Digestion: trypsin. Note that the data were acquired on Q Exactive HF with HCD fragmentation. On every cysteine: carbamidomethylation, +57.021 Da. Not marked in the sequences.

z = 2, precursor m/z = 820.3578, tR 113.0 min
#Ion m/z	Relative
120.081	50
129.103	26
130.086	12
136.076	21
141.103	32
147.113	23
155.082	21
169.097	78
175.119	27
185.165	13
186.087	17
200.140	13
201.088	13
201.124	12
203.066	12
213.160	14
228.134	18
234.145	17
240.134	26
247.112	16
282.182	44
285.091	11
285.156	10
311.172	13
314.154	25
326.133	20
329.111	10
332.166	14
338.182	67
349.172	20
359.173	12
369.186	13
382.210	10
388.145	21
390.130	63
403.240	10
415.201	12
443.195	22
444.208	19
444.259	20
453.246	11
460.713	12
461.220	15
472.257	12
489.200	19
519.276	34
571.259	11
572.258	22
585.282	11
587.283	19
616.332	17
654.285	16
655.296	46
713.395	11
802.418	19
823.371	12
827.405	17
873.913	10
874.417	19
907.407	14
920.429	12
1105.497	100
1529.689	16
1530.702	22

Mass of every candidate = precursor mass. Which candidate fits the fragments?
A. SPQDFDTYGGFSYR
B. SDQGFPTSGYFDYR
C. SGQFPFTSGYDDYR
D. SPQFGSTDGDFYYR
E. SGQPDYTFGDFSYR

Answer: B, SDQGFPTSGYFDYR. b and y ions that find a matching peak: 2 for A, 6 for B, 2 for C, 2 for D and 2 for E.

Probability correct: 0.99
Peak identities: {"175.119": "y1", "338.182": "y2", "1105.497": "y9", "655.296": "y11^2", "203.066": "b2", "388.145": "b4", "120.081": "imm. F", "136.076": "imm. Y"}